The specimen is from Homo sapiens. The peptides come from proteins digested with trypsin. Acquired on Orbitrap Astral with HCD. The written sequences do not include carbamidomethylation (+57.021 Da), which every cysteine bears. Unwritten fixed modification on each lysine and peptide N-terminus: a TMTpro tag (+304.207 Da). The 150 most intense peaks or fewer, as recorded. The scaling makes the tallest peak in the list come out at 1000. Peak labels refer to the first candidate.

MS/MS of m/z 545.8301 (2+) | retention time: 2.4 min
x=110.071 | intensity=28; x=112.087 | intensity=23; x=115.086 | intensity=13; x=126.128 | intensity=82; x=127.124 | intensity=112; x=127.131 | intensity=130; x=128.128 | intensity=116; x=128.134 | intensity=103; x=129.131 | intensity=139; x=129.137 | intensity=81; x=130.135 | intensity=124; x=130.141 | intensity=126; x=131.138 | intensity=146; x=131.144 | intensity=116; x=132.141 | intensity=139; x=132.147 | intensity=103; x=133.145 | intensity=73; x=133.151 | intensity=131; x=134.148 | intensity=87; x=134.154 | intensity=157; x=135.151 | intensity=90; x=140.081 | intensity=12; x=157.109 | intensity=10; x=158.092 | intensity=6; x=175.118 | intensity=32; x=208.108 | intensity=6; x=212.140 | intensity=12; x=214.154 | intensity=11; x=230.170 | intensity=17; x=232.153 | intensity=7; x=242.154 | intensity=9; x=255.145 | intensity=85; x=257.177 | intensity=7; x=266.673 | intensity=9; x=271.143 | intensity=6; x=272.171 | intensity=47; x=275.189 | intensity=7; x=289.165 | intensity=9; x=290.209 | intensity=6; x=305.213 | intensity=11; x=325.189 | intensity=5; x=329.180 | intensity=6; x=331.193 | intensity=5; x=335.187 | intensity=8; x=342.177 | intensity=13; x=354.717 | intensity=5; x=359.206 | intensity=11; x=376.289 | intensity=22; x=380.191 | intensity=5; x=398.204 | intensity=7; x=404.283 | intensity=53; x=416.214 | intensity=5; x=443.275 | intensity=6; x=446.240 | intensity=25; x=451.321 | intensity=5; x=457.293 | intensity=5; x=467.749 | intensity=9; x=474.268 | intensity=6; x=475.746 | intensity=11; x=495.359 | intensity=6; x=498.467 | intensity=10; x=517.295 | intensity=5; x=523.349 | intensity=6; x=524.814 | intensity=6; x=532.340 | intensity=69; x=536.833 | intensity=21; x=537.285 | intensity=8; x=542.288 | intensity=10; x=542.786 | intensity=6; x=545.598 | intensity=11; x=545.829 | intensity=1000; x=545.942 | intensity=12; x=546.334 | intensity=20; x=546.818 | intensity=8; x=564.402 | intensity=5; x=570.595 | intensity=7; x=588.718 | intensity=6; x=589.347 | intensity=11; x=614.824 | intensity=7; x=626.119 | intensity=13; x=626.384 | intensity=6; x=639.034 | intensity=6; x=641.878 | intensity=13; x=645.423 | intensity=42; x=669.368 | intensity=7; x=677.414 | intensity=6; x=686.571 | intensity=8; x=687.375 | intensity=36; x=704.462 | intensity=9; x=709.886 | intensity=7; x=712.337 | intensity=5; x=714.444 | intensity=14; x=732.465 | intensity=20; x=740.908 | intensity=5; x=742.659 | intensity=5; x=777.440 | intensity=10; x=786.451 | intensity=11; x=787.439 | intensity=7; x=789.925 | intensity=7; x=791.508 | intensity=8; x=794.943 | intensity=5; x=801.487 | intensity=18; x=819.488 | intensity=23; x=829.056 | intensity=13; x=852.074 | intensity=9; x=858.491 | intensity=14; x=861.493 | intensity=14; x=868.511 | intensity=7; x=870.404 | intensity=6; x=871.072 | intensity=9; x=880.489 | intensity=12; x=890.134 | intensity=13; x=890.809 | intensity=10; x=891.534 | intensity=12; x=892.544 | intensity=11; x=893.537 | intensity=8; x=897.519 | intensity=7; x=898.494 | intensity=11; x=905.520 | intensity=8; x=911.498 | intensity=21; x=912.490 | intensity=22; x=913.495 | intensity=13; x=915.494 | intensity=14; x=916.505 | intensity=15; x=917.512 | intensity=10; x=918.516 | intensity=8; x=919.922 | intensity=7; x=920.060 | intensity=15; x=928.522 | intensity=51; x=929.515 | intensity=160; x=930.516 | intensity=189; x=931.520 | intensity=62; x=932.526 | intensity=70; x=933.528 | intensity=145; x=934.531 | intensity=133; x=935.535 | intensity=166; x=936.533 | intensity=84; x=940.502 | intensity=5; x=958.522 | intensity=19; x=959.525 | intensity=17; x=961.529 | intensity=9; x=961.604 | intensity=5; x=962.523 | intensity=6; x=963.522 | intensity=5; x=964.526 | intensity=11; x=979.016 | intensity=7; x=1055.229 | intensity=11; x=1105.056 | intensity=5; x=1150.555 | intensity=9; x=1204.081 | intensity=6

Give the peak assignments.
175.12: y1 +R
272.17: y2 +P
359.21: y3 +S
446.24: y4 +S
687.38: y6 +QL
404.28: b1 +V
532.34: b2 +Q
645.42: b3 +L
732.47: b4 +S
819.49: b5 +S
157.11: y1-18
158.09: y1-17
255.15: y2-17
342.18: y3-17
542.29: y5-17
669.37: y6-18
335.19: y6-18^2
714.44: b4-18
801.49: b5-18
376.29: a1
704.46: a4
536.83: prec-18^2
545.83: prec^2
329.18: internal-QLS
416.21: internal-QLSS
112.09: immonium R-17
305.21: tag ion
126.13: reporter
127.12: reporter
127.13: reporter
128.13: reporter
128.13: reporter
129.13: reporter
129.14: reporter
130.14: reporter
130.14: reporter
131.14: reporter
131.14: reporter
132.14: reporter
132.15: reporter
133.15: reporter
133.15: reporter
134.15: reporter
134.15: reporter
135.15: reporter
546.33: prec^2 isotope

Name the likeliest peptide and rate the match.
* VQLSSPR 99%

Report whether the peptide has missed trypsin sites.
None present.

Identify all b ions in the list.
b1, b2, b3, b4 and b5.